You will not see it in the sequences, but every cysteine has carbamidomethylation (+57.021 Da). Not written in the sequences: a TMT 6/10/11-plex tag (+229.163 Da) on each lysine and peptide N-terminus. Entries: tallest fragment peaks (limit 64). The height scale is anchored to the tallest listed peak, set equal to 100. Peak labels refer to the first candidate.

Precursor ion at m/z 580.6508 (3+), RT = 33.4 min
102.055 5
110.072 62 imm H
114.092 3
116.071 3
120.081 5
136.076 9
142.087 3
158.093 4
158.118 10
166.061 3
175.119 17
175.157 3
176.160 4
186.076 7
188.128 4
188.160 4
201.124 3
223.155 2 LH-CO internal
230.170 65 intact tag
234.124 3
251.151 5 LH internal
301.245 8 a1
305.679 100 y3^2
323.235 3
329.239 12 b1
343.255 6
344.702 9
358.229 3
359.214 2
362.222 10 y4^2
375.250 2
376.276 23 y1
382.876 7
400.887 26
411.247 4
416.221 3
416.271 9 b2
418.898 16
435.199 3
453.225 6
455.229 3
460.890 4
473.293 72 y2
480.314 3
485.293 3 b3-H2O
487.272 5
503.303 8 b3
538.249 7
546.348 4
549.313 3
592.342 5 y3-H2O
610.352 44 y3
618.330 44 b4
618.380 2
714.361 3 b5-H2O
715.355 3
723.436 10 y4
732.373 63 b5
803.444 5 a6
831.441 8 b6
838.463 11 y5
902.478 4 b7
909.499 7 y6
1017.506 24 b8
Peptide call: VSSDNVADLHD(-18.01)K, probability 0.90
Monoisotopic mass: 1738.9256 Da | Matched intensity: 74% | Bonds covered: 11 of 11 | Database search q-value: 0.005 | Protein's organism: Mus musculus

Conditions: The sample was sourced from Mus musculus. The sample was digested using trypsin. Fragmentation: HCD; instrument: Q Exactive.